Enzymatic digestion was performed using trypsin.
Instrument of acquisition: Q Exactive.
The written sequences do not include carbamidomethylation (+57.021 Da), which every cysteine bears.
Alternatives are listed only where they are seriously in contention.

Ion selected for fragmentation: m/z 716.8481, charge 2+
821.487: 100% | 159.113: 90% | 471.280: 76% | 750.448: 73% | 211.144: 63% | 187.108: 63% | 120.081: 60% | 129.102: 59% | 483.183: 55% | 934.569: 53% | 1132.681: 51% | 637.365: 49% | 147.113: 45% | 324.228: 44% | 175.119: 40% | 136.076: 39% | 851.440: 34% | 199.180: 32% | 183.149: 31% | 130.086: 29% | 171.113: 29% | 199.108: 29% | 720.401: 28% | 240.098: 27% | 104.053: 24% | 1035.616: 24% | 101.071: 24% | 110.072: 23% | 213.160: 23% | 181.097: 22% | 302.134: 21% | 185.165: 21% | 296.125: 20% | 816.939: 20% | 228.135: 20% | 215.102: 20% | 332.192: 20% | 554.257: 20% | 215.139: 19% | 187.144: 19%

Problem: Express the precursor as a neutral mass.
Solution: Result 1431.682 Da; calc: (m/z − 1.00728) × 2.

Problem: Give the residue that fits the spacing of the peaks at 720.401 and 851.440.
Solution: Spacing 131.039 -> methionine (M), residue mass 131.040.

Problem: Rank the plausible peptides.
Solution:
#1 [Gln->pyro-Glu]-QQQDVMGFLAANK (99%)

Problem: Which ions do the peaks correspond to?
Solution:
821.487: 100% none | 159.113: 90% none | 471.280: 76% none | 750.448: 73% none | 211.144: 63% none | 187.108: 63% none | 120.081: 60% imm F | 129.102: 59% y1-18 | 483.183: 55% b4 | 934.569: 53% none | 1132.681: 51% none | 637.365: 49% none | 147.113: 45% y1 | 324.228: 44% none | 175.119: 40% none | 136.076: 39% none | 851.440: 34% y8 | 199.180: 32% none | 183.149: 31% none | 130.086: 29% y1-17 | 171.113: 29% none | 199.108: 29% none | 720.401: 28% y7 | 240.098: 27% b2 | 104.053: 24% imm M | 1035.616: 24% none | 101.071: 24% imm Q | 110.072: 23% none | 213.160: 23% none | 181.097: 22% none | 302.134: 21% none | 185.165: 21% none | 296.125: 20% none | 816.939: 20% none | 228.135: 20% none | 215.102: 20% none | 332.192: 20% y3 | 554.257: 20% none | 215.139: 19% none | 187.144: 19% none